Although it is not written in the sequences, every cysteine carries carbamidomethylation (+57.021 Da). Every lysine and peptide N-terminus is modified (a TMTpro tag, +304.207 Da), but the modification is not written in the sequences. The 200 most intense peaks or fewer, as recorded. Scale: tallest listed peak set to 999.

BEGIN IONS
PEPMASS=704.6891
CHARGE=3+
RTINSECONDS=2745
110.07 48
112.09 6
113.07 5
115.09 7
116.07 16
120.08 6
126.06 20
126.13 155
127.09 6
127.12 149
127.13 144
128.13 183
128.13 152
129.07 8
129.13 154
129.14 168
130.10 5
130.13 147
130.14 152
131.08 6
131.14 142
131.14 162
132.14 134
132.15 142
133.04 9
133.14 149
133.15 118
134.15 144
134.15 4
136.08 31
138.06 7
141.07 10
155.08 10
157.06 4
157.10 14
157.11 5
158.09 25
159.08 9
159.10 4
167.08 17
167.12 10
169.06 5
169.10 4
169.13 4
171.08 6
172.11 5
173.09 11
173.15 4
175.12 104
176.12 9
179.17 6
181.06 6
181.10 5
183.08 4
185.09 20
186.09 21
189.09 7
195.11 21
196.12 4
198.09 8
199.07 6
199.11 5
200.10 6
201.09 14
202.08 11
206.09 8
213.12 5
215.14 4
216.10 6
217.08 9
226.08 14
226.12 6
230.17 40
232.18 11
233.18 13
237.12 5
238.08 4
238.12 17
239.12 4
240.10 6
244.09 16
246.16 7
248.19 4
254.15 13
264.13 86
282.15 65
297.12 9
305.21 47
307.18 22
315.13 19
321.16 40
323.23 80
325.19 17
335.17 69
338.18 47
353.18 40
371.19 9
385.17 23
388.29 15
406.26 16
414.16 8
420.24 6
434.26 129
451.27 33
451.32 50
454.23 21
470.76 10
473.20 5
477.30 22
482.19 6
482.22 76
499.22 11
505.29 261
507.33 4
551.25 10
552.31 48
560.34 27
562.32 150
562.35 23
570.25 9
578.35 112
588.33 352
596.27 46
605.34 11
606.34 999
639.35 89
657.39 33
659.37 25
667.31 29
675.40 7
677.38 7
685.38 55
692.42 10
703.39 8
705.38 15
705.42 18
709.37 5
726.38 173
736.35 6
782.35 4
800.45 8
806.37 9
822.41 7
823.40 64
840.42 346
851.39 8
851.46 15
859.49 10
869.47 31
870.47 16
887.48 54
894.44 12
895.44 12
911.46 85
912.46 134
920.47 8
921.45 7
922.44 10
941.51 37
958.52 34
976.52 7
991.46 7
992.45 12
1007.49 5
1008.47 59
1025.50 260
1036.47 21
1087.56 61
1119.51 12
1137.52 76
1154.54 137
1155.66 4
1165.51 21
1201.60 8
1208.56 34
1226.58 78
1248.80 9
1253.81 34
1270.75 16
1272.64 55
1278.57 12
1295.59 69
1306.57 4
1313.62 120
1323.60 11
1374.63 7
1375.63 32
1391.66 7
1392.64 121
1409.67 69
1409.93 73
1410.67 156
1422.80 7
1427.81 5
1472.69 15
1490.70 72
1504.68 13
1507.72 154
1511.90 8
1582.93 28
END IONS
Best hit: EATPPSAENANSSTLYR [0.99]
Error: -0.0 ppm
Backbone bonds with an ion: 16 of 16
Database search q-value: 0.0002
Source protein: Serine/threonine-protein kinase PAK 3 (Pak3, Q62829)
Species: Rattus norvegicus
Precursor neutral mass: 2111.045 Da
Order not shown by the fragments: none
Peak assignments:
ion	m/z
b3	606.34
b3-H2O	588.33
y7	840.42
b2	505.29
y9	1025.50
tag reporter	128.13
y6	726.38
tag reporter	129.14
tag reporter	131.14
tag reporter	126.13
tag reporter	129.13
tag reporter	128.13
tag reporter	130.14
tag reporter	133.14
tag reporter	127.12
tag reporter	130.13
tag reporter	127.13
tag reporter	134.15
tag reporter	132.15
tag reporter	131.14
y10	1154.54
tag reporter	132.14
b1	434.26
y13-NH3	1392.64
tag reporter	133.15
a3	578.35
y1	175.12
y5	639.35
int. PPS-H2O	264.13
y8	911.46
int. PPSAE	482.22
y10-NH3	1137.52
y13	1409.67
y12-NH3	1295.59
int. PPS	282.15
y7-NH3	823.40
b8	1087.56
y9-NH3	1008.47
b4-H2O	685.38
b10	1272.64
b6	887.48
y4	552.31
tag ion	305.21
y2	338.18
int. PPSAEN	596.27
int. PPSA	353.18
y2-NH3	321.16
b7	958.52
y11-NH3	1208.56
y3	451.27
Imm-Y	136.08
b6-H2O	869.47
y1-NH3	158.09
int. PSAE	385.17
a2	477.30
int. NA	186.09
int. PP	195.11
int. PS	185.09
int. AEN	315.13
int. PS-H2O	167.08
int. EN	244.09
b6-H2O iso1	870.47
a1	406.26
int. AE	201.09
int. EN-H2O	226.08
int. PS-CO	157.10
y8-NH3 iso1	895.44
y8-NH3	894.44
int. PSAEN	499.22
int. AT	173.09
int. NS	202.08
a6	859.49
int. AT-H2O	155.08
int. SA-H2O	141.07
int. PP-CO	167.12
int. PSAENA	570.25
int. AEN-H2O	297.12
y1 iso1	176.12
int. SA	159.08
b9	1201.60
b5	800.45
y7-H2O	822.41
y13-H2O	1391.66
int. ST	189.09
int. SA-CO	131.08
int. EN-CO	216.10
int. ST-H2O	171.08
Imm-R-NH3	112.09
y9-H2O	1007.49
int. TP-H2O	181.10
int. TP	199.11
y1-H2O	157.11
int. PP iso1	196.12
int. AE-H2O	183.08
tag reporter	134.15
int. TL	215.14
y1-NH3 iso1	159.10

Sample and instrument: The origin of the sample is Rattus norvegicus. Sample details: material: hippocampus; time: young adult (8 weeks old at start); tmt mix: ethanol gavage and water gavage rats; fraction: 11. The digest was prepared with trypsin. Spectra from Q Exactive HF.